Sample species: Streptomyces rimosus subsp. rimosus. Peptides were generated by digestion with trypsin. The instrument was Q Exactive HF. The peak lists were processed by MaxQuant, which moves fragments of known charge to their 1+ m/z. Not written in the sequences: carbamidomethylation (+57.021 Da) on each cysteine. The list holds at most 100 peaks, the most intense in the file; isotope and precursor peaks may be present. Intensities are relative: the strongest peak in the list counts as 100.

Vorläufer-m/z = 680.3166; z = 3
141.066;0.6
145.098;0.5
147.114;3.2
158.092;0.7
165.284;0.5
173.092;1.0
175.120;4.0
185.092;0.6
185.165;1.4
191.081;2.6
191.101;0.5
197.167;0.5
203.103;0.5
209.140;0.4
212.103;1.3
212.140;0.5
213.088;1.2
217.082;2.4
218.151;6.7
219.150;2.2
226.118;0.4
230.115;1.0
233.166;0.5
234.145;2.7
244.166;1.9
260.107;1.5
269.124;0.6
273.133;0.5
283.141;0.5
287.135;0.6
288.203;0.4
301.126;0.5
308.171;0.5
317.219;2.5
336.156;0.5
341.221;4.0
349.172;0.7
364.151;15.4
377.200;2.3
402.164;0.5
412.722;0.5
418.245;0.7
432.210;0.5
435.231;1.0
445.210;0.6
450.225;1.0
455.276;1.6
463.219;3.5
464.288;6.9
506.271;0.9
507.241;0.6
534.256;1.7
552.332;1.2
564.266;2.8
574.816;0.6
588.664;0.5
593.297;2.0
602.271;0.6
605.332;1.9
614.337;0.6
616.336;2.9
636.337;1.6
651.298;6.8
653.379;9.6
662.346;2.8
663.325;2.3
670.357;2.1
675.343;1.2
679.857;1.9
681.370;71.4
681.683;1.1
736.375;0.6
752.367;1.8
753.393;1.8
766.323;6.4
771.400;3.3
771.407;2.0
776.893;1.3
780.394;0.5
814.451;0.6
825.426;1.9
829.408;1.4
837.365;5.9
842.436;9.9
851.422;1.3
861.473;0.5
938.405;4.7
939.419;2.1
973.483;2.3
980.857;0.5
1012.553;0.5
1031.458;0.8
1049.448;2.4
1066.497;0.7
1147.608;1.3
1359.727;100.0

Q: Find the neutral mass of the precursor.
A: Neutral mass = 3 × (m/z − 1.00728) = 2037.928 Da.

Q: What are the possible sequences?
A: KIQDANTAMQTADSGGTDSK - firm

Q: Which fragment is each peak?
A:
mz,ion
147.114,y1
234.145,y2
349.172,y3
450.225,y4
507.241,y5
564.266,y6
651.298,y7
766.323,y8
837.365,y9
938.405,y10
670.357,b6
771.400,b7
842.436,b8
973.483,b9
432.210,y4-H2O
1049.448,y11-NH3
753.393,b7-H2O
377.200,b7-H2O++
825.426,b8-NH3
412.722,b8-H2O++
814.451,a8
269.124,int ANT-H2O
287.135,int ANT
402.164,int DANT

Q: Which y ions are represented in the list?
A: y1, y2, y3, y4, y5, y6, y7, y8, y9 and y10.